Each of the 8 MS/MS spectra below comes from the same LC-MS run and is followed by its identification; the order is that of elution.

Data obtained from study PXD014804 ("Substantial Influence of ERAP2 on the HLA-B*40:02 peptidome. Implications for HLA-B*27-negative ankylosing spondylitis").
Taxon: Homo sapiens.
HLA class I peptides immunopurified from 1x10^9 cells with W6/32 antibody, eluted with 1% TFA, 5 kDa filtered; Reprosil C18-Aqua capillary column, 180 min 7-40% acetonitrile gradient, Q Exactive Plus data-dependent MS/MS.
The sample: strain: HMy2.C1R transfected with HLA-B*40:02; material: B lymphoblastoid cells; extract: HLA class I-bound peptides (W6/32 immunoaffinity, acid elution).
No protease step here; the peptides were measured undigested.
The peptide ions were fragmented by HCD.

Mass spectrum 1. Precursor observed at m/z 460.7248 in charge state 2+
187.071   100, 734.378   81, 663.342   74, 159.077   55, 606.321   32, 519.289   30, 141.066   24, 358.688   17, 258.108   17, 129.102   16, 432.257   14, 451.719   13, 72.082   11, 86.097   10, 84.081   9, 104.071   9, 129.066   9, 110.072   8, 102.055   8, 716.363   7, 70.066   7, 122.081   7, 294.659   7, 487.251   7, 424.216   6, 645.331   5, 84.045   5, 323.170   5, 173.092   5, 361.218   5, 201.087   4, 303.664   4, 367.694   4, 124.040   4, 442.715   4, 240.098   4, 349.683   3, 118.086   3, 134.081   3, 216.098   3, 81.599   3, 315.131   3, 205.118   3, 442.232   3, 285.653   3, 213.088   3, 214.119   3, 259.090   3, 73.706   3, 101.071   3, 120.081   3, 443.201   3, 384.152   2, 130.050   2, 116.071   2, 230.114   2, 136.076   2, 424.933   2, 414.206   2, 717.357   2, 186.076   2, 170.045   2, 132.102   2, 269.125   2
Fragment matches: 72.082: immonium V, 84.045: immonium E-H2O, 101.071: internal AG-CO, 102.055: immonium E, 118.086: y1+, 129.066: internal AG, 159.077: a2+, 173.092: internal EA-CO, 187.071: b2+, 201.087: internal EA, 205.118: y2+, 216.098: internal AGS, 230.114: a3+, 240.098: b3-H2O+, 258.108: b3+, 294.659: y6-H2O++, 303.664: y6++, 315.131: b4+, 323.170: y7-H2O++, 358.688: y8-H2O++, 361.218: y3+, 367.694: y8++, 384.152: b5-H2O+, 432.257: y4+, 451.719: p-H2O++, 519.289: y5+, 606.321: y6+, 645.331: y7-H2O+, 663.342: y7+, 716.363: y8-H2O+, 717.357: y8-NH3+, 734.378: y8+
Peptide: GEAGSSARSV (secure)
Elemental formula: C35H61N13O16; Theoretical neutral mass: 919.4359 Da; Precursor error: -1.0 ppm; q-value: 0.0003; Taxon: Homo sapiens; Measured neutral mass: 919.435 Da

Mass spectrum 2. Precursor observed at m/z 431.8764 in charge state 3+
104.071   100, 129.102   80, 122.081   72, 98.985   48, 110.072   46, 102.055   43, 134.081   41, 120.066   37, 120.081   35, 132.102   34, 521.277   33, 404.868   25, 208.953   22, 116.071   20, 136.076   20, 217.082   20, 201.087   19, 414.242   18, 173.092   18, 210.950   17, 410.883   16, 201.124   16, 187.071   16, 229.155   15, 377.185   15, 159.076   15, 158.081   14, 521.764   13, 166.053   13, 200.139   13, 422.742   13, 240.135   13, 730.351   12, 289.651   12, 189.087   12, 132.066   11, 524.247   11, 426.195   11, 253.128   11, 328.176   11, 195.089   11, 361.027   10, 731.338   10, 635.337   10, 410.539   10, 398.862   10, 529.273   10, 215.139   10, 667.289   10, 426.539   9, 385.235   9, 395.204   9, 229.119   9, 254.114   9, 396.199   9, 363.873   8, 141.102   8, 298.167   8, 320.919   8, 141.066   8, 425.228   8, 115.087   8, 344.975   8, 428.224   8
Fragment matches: 102.055: y1-H2O+, 110.072: immonium H, 120.066: y1+, 120.081: immonium F, 240.135: b2-H2O+, 254.114: b4-NH3++, 377.185: y6-NH3++, 395.204: b3+, 426.195: p-NH3+++, 524.247: b4+
Peptide: KEHEVEKM[Oxidation]FT (probable)
Elemental formula: C56H88N14O19S; Theoretical neutral mass: 1292.6071 Da; Precursor error: +0.2 ppm; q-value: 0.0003; Taxon: Homo sapiens; Measured neutral mass: 1292.607 Da

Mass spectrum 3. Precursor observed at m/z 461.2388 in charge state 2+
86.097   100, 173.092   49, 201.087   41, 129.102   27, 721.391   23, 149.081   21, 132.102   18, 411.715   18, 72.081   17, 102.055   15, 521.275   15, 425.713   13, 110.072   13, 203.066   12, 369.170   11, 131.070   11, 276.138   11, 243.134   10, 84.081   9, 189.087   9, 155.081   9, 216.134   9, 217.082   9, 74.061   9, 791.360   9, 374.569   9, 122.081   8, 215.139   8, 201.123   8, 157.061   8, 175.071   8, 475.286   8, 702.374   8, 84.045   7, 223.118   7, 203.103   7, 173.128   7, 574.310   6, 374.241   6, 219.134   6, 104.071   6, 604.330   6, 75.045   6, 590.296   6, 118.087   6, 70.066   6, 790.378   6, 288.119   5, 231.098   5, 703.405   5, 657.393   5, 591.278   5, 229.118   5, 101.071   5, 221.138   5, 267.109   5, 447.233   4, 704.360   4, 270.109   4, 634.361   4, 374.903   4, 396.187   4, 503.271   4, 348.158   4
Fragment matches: 84.045: immonium E-H2O, 84.081: immonium K-NH3, 86.097: immonium L/I, 102.055: immonium E, 132.102: y1+, 173.092: a2+, 173.128: internal SI-CO, 189.087: internal ES-CO, 201.087: b2+, 201.123: internal SI, 217.082: internal ES, 229.118: y2-NH3+, 270.109: b3-H2O+, 276.138: internal M[Oxidation]K, 288.119: b3+, 348.158: internal SIM[Oxidation], 374.241: y3+, 521.275: y4+, 634.361: y5+, 657.393: y6-CH4SO+, 704.360: y6-NH3+, 721.391: y6+, 790.378: b7+
Peptide: AESIM[Oxidation]KNL (secure)
Elemental formula: C38H68N10O14S; Theoretical neutral mass: 920.4637 Da; Precursor error: -0.7 ppm; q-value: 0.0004; Taxon: Homo sapiens; Measured neutral mass: 920.463 Da

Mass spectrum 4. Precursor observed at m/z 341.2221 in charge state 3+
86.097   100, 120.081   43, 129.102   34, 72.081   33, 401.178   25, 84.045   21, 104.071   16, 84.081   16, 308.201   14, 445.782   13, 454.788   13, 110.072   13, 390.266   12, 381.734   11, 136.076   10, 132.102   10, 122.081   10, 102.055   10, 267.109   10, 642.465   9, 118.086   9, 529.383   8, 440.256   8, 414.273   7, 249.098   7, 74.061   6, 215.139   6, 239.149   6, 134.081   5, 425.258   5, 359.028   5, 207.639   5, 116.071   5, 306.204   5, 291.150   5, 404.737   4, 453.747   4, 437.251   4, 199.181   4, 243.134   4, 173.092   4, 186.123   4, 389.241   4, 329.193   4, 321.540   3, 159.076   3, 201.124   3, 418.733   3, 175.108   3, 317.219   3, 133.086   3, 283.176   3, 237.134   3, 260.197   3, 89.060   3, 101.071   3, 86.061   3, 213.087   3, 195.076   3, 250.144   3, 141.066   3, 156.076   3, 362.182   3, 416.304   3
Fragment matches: 84.045: immonium E-H2O, 84.081: immonium K-NH3, 86.097: immonium L/I, 102.055: immonium E, 110.072: immonium H, 132.102: y1+, 215.139: a2+, 243.134: b2+, 260.197: y2+, 362.182: b3-H2O+, 381.734: b6++, 390.266: y6++, 445.782: b7++, 454.788: y7++, 529.383: y4+, 642.465: y5+
Peptide: IEHILRKL (secure)
Elemental formula: C47H84N14O11; Theoretical neutral mass: 1020.6444 Da; Precursor error: +0.1 ppm; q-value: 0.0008; Taxon: Homo sapiens; Measured neutral mass: 1020.644 Da

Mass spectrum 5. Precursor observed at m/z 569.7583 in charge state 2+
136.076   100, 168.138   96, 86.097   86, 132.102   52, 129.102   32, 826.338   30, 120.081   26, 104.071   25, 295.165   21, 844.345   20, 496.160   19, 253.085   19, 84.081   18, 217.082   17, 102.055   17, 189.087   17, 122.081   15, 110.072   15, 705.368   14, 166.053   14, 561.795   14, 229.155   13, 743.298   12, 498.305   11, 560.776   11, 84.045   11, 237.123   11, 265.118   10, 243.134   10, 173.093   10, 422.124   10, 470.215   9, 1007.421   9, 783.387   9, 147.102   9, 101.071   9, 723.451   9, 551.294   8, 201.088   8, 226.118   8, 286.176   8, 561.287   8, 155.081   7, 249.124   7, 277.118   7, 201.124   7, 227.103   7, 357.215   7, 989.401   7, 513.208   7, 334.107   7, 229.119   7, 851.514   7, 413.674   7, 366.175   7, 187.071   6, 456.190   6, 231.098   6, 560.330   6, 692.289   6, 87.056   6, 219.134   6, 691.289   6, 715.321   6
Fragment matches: 84.045: immonium E-H2O, 86.097: immonium L/I, 102.055: immonium E, 110.072: immonium H, 132.102: y1+, 136.076: immonium Y, 201.124: a2+, 229.119: b2+, 295.165: y2+, 366.175: b3+, 413.674: b7-H2O++, 513.208: b4+, 743.298: b6+, 826.338: b7-H2O+, 844.345: b7+, 989.401: b8-H2O+, 1007.421: b8+
Peptide: VEHM[Oxidation]TETYL (secure)
Elemental formula: C49H75N11O18S; Theoretical neutral mass: 1137.5012 Da; Precursor error: +0.7 ppm; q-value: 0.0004; Taxon: Homo sapiens; Measured neutral mass: 1137.502 Da

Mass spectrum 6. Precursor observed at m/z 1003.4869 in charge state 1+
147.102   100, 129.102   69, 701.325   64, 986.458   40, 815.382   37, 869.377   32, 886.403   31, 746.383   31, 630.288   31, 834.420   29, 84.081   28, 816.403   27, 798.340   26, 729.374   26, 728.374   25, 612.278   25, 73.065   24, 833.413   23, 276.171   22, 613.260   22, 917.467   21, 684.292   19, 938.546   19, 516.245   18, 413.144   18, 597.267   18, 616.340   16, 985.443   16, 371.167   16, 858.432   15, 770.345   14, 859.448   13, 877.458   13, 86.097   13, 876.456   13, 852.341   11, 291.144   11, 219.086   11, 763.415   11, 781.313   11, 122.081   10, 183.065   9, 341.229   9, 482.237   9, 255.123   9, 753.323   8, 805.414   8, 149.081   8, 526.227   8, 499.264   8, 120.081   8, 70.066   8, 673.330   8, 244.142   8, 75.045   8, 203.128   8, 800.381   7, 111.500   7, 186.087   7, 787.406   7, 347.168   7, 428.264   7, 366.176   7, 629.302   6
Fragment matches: 84.081: immonium K-NH3, 120.081: immonium F, 371.167: internal NANA, 516.245: b4+, 612.278: b5-H2O+, 613.260: b5-NH3+, 616.340: y6+, 630.288: b5+, 673.330: a6+, 684.292: b6-NH3+, 701.325: b6+, 746.383: y7-NH3+, 763.415: y7+, 798.340: b7-NH3+, 869.377: b8-NH3+, 886.403: b8+, 986.458: p-NH3+
Peptide: [Gln->pyro-Glu]-QEFKNANAV (secure)
Elemental formula: C44H66N12O15; Theoretical neutral mass: 1002.4771 Da; Precursor error: +2.6 ppm; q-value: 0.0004; Taxon: Homo sapiens; Measured neutral mass: 1002.480 Da

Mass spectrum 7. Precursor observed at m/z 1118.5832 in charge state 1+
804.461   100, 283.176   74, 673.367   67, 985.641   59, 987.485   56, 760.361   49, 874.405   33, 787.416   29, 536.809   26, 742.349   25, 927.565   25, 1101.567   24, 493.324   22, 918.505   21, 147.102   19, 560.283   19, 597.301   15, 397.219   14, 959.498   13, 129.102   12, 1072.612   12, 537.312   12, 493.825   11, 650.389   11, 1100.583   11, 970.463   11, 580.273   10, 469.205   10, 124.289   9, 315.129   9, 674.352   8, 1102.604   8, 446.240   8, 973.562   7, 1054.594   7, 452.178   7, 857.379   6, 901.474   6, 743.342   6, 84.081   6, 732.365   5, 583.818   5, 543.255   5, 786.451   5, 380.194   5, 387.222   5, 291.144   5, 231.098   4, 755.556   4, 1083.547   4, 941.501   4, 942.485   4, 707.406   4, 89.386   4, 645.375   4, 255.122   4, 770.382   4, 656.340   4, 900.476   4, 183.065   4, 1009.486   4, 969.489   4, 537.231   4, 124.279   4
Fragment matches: 84.081: immonium K-NH3, 283.176: internal PGK, 315.129: b3+, 397.219: internal NPGK, 446.240: internal PGKY, 452.178: b5-NH3+, 469.205: b5+, 560.283: internal PGKYN, 580.273: b6-NH3+, 597.301: b6+, 650.389: y5+, 673.367: internal PGKYNI, 707.406: y6+, 732.365: a7+, 742.349: b7-H2O+, 743.342: b7-NH3+, 760.361: b7+, 804.461: y7+, 857.379: b8-NH3+, 874.405: b8+, 901.474: y8-NH3+, 918.505: y8+, 959.498: a9+, 969.489: b9-H2O+, 970.463: b9-NH3+, 987.485: b9+, 1100.583: p-H2O+, 1101.567: p-NH3+
Peptide: AENPGKYNIL (secure)
Elemental formula: C50H79N13O16; Theoretical neutral mass: 1117.5768 Da; Precursor error: -0.8 ppm; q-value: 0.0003; Taxon: Homo sapiens; Measured neutral mass: 1117.576 Da

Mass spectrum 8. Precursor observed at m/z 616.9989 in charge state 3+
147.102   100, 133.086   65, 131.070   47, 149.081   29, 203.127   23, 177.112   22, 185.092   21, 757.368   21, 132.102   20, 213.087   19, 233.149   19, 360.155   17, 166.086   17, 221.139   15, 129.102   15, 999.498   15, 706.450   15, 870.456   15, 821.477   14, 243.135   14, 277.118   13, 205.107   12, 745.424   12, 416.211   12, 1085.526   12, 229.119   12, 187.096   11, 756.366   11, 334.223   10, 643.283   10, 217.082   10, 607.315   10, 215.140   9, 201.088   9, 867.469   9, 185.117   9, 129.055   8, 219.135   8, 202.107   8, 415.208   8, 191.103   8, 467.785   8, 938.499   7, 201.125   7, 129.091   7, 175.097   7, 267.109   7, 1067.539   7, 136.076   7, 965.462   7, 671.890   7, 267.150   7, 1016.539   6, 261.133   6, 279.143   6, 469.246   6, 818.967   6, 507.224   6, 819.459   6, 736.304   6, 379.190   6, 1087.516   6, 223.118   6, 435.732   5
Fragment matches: 185.092: a2+, 191.103: y2+, 213.087: b2+, 360.155: b3+, 507.224: b4+, 671.890: y13++, 745.424: y14++, 1016.539: y10+
Peptide: DPFFVVKGEVQKAVNTA (probable)
Elemental formula: C85H133N21O25; Theoretical neutral mass: 1847.9781 Da; Precursor error: -1.8 ppm; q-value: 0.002; Taxon: Homo sapiens; Measured neutral mass: 1847.975 Da